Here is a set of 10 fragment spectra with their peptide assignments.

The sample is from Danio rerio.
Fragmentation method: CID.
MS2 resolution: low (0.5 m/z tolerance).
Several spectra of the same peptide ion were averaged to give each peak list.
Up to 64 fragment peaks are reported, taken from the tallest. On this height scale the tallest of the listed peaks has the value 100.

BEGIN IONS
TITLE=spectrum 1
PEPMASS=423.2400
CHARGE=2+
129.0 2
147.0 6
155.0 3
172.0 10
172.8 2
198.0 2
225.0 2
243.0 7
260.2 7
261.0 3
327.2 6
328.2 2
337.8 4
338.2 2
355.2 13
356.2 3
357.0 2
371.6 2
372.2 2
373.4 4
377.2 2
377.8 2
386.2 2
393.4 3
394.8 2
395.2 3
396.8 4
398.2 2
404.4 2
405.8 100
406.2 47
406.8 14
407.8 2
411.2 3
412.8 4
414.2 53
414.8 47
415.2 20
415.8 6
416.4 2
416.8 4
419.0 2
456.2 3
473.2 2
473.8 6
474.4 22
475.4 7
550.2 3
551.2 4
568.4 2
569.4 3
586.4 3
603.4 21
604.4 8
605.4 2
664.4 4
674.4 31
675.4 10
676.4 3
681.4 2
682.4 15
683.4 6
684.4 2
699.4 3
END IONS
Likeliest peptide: GNAETILK
Probability correct: 0.99
Other candidates: -
PTMs: none
Ion assignments: {"y1": 147.0, "y2": 260.2, "y3": 373.4, "y4": 474.4, "y5": 603.4, "y6": 674.4, "b2": 172.0, "b4": 372.2, "b5": 473.2, "b7": 699.4, "y1-H2O": 129.0, "b2-NH3": 155.0, "b3-H2O": 225.0, "b7-H2O": 681.4, "b7-NH3": 682.4, "b4-NH3 or y3-H2O": 355.2, "prec-H2O++": 414.2, "y4 13C": 475.4, "y5 13C": 604.4, "y6 13C": 675.4, "b7-NH3 13C": 683.4}

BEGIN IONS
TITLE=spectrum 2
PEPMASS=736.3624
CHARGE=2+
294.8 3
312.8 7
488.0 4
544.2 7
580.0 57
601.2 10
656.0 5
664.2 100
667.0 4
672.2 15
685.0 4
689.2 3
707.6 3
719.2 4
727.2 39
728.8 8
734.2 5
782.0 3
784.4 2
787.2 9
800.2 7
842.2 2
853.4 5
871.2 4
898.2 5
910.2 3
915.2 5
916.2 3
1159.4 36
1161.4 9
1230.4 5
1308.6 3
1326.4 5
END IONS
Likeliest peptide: GSPAPFQDAGPSGGVK
Probability correct: 0.99
Other candidates: -
PTMs: none
Ion assignments: {"y6": 544.2, "y7": 601.2, "y8": 672.2, "y9": 787.2, "y10": 915.2, "y12": 1159.4, "y12++": 580.0, "y13": 1230.4, "y14++": 664.2, "y15++": 707.6, "b8": 800.2, "b9": 871.2, "y10-NH3": 898.2, "b7-H2O": 667.0, "b10-H2O": 910.2, "prec-H2O++": 727.2, "y10 13C": 916.2}

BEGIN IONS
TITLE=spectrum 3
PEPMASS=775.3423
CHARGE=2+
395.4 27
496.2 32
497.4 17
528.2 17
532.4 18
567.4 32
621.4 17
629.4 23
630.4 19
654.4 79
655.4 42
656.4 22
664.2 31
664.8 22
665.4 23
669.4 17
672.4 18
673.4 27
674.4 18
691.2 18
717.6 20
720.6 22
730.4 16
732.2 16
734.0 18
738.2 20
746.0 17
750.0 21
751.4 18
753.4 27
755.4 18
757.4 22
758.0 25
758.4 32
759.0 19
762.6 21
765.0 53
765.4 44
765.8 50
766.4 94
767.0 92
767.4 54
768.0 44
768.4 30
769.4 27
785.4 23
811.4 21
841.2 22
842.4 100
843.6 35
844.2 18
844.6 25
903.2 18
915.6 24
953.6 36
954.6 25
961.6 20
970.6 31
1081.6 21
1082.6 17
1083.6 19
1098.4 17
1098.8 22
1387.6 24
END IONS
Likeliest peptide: FGSC[Carbamidomethyl]QQGMSATFTK
Probability correct: 0.99
Other candidates: -
PTMs: carbamidomethylation on C4
Ion assignments: {"y3": 395.4, "y4": 496.2, "y5": 567.4, "y6": 654.4, "y7": 785.4, "y8": 842.4, "y9": 970.6, "y10": 1098.8, "y12++": 673.4, "b7": 765.4, "y10-NH3": 1081.6, "b6-NH3": 691.2, "prec-H2O++": 766.4, "y6 13C": 655.4, "y8 13C": 843.6, "y10-NH3 13C": 1082.6}

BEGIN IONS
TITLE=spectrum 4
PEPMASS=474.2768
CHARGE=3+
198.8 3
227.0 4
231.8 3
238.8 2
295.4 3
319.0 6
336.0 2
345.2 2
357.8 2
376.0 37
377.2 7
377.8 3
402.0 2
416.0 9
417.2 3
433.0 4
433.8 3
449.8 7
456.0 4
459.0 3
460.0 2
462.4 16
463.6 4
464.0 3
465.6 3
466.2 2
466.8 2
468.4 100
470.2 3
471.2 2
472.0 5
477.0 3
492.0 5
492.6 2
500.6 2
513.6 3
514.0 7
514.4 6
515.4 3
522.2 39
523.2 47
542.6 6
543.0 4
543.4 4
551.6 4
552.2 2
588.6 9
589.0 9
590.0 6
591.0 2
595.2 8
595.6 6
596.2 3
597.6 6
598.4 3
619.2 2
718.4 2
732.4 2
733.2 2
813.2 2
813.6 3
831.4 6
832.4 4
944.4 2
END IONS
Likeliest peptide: ILSSAFIVLTGSGR
Probability correct: 0.99
Other candidates: -
PTMs: none
Ion assignments: {"y3": 319.0, "y4": 376.0, "y5": 477.0, "b2": 227.0, "b5": 472.0, "b6": 619.2, "b7": 732.4, "b8": 831.4, "b8++": 416.0, "b9": 944.4, "b10++": 523.2, "b12++": 595.2, "y12-H2O++": 588.6, "prec-H2O+++": 468.4}

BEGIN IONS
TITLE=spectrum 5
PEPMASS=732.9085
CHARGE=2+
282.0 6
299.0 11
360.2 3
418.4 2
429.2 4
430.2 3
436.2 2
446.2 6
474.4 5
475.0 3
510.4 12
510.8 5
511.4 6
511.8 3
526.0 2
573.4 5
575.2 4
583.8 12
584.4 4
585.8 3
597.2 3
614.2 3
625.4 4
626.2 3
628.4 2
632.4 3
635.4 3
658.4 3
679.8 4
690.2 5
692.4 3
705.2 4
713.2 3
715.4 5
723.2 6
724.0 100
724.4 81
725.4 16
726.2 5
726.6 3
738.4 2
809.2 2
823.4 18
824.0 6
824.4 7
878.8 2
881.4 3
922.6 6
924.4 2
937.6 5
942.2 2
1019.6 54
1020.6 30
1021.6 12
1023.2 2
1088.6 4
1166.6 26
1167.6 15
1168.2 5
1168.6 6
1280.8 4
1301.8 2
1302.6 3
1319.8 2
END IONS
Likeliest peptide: QGIFPVSYVDVIK
Probability correct: 0.99
Other candidates: -
PTMs: none
Ion assignments: {"y4": 474.4, "y5": 573.4, "y7": 823.4, "y8": 922.6, "y9": 1019.6, "y9++": 510.4, "y10": 1166.6, "y10++": 583.8, "b3": 299.0, "b4": 446.2, "y12-NH3": 1319.8, "b4-NH3": 429.2, "b6-NH3": 625.4, "b10-H2O": 1088.6, "prec-H2O++": 724.0, "y9 13C": 1020.6, "y10 13C": 1167.6}

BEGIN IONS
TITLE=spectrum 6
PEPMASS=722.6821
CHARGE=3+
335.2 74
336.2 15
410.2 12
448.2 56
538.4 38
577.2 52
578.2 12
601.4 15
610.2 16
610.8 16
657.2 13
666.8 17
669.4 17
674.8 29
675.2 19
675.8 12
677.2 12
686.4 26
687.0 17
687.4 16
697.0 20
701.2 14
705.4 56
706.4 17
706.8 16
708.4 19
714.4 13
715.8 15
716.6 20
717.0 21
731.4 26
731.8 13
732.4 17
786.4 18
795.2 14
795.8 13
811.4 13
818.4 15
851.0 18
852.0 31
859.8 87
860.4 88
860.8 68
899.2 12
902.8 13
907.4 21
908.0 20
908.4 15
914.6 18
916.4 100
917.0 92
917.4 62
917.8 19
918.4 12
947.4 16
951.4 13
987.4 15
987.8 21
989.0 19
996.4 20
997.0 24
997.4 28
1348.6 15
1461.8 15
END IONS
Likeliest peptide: APQLQTSGMSFAELQELC[Carbamidomethyl]R
Probability correct: 0.99
Other candidates: -
PTMs: carbamidomethylation on C18
Ion assignments: {"y2": 335.2, "y3": 448.2, "y4": 577.2, "y5": 705.4, "y6": 818.4, "y7": 947.4, "b4": 410.2, "b5": 538.4, "b9": 914.6, "b12++": 610.2, "b13": 1348.6, "b13++": 674.8, "b14": 1461.8, "b14++": 731.4, "b15++": 795.8, "b16++": 860.4, "b17++": 916.4, "b18++": 996.4, "b7-H2O": 708.4, "b12-H2O++": 601.4, "b15-H2O++": 786.4, "b16-H2O++": 851.0, "prec-H2O+++": 717.0, "y4 13C": 578.2, "y5 13C": 706.4}

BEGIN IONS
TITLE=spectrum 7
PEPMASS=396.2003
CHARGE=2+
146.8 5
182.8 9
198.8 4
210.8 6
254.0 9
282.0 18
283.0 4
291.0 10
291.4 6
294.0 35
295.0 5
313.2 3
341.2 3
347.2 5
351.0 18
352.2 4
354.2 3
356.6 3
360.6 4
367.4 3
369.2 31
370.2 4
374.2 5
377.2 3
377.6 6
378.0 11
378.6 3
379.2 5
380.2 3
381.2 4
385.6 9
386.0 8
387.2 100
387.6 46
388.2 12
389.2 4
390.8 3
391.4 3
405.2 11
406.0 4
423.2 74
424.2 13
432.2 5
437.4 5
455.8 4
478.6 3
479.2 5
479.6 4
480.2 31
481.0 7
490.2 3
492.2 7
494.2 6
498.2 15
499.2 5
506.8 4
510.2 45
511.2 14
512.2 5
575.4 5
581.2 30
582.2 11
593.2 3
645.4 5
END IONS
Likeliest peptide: E[Glu->pyro-Glu]VASEFK
Probability correct: 0.98
Other candidates: -
PTMs: cyclisation to pyroglutamate on E1
Ion assignments: {"y2": 294.0, "y3": 423.2, "y4": 510.2, "y5": 581.2, "y5++": 291.0, "b3": 282.0, "b4": 369.2, "b5": 498.2, "y3-H2O": 405.2, "y4-H2O": 492.2, "b4-H2O": 351.0, "b5-H2O": 480.2, "a3": 254.0, "prec-H2O++": 387.2, "b4 13C": 370.2, "y3 13C": 424.2, "b5 13C": 499.2, "y4 13C": 511.2, "y5 13C": 582.2}

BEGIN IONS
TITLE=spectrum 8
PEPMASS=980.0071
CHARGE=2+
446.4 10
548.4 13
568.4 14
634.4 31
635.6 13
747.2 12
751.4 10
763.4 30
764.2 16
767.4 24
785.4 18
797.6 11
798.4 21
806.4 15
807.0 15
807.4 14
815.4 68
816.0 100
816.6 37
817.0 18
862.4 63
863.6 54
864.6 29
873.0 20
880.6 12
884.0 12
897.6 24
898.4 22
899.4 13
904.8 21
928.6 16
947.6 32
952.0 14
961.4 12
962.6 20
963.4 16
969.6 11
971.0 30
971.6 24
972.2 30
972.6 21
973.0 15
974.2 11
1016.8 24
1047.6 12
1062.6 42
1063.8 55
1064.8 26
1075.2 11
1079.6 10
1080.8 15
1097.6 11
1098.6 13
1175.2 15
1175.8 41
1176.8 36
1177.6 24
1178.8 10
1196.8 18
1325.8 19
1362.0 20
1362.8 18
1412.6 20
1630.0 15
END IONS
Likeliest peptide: LTDPGNWITVVESTGELK
Probability correct: 0.99
Other candidates: -
PTMs: none
Protein match: Desmocollin 2-like protein (dsc2l, F1QSQ0)
Ion assignments: {"y4": 446.4, "y6": 634.4, "y7": 763.4, "y8": 862.4, "y9": 961.4, "y10": 1062.6, "y11": 1175.8, "y12": 1362.0, "y15": 1630.0, "y15++": 815.4, "y16++": 873.0, "b8": 897.6, "b10": 1097.6, "b11": 1196.8, "b12": 1325.8, "b13": 1412.6, "b7-NH3": 767.4, "b8-NH3": 880.6, "b10-H2O": 1079.6, "prec-H2O++": 971.0, "y6 13C": 635.6, "y11 13C": 1176.8, "y12 13C": 1362.8}

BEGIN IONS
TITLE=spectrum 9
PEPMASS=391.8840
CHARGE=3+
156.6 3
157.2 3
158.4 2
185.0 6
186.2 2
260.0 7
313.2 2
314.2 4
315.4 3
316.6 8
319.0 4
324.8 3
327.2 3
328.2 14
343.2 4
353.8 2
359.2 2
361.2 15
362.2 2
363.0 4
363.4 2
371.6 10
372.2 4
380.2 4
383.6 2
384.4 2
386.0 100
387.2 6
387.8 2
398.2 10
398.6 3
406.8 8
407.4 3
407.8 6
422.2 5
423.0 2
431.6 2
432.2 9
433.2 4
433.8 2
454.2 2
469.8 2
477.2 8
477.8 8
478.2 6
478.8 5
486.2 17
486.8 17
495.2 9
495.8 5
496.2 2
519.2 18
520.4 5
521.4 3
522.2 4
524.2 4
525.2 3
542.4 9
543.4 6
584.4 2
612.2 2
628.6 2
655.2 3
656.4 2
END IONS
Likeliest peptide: ALQASALSAWR
Probability correct: 0.99
Other candidates: -
PTMs: none
Protein match: Fructose-bisphosphate aldolase C-B (aldocb, Q8JH70)
Ion assignments: {"y2": 361.2, "y3": 432.2, "y4": 519.2, "y5++": 316.6, "y9++": 495.2, "b2": 185.0, "b3": 313.2, "b6": 542.4, "b7++": 328.2, "b8++": 371.6, "y9-H2O++": 486.2, "b9-H2O++": 398.2, "prec-H2O+++": 386.0, "y2 13C": 362.2}

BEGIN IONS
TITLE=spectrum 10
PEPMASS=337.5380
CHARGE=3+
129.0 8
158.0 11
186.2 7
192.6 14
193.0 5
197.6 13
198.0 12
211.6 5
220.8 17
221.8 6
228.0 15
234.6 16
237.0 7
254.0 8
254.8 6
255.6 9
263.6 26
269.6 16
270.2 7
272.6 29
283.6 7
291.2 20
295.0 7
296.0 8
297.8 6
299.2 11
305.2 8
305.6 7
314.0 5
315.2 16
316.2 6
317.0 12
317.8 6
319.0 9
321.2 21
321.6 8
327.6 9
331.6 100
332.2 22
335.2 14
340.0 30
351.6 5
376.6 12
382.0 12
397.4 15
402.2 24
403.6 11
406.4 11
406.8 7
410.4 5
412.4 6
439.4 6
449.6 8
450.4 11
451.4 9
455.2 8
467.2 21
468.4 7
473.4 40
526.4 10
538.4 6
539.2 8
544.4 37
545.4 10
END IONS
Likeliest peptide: AKPAVAASPAK
Probability correct: 0.99
Other candidates: -
PTMs: none
Ion assignments: {"y3": 315.2, "y4": 402.2, "y5": 473.4, "y6": 544.4, "y6++": 272.6, "y9++": 406.4, "b5": 467.2, "b6": 538.4, "b6++": 269.6, "b7++": 305.2, "b9++ or y9-H2O++": 397.4, "prec-H2O+++": 331.6, "b5 13C": 468.4, "y6 13C": 545.4}